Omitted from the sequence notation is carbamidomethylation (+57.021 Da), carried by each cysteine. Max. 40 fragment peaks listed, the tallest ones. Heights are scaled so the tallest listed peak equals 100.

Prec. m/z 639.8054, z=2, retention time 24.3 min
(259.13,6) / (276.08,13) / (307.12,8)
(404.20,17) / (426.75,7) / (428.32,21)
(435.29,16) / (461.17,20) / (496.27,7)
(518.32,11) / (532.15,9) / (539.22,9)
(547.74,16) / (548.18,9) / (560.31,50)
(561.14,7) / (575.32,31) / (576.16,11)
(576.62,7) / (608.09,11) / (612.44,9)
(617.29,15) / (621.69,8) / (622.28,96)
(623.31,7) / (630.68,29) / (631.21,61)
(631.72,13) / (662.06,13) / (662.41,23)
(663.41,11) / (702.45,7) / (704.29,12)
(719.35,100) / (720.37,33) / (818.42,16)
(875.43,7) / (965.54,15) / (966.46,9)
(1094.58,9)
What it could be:
1. AIEM(+15.99)VGSGNGATR: 0.99
Modified residues: oxidation on M4
Chemical formula: C50H87N17O20S
Monoisotopic mass: 1277.6034 Da
Error: -5.6 ppm
Explained intensity: 64%
Backbone bonds with an ion: 9 of 12
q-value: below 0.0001
From protein: peptidylprolyl isomerase (AB1Y20_008117, A0AB34IUI5)
Position in protein: 352-364
Protein's organism: Prymnesium parvum
Residues the ladder does not order: A1-I2, G10-A11, T12-R13
Peak assignments:
y2 +TR	276.08
y4 +GA	404.20
y5 +N	518.32
y6 +G	575.32
y7 +S	662.41
y8 +G	719.35
y9 +V	818.42
y10 +M(+15.99)	965.54
y11 +E	1094.58
y11^2	547.74
b4	461.17
b5 +V	560.31
b6 +G	617.29
b7 +S	704.29
b9 +GN	875.43
y2-17	259.13
y8-17	702.45
prec-18^2	631.21
b5 isotope	561.14
y6 isotope	576.16
y7 isotope	663.41
y8 isotope	720.37
y10 isotope	966.46

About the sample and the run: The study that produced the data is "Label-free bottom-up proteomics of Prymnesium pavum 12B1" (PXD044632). Sample species: Prymnesium parvum. Recorded for this sample: strain: 12B1; material: lyophilized cell pellet; extract: tryptic peptides (urea/SDS lysate). The peptides result from digestion with trypsin. Spectra were recorded on Orbitrap Fusion using CID fragmentation. Expect fragment mass errors of up to 0.5 m/z.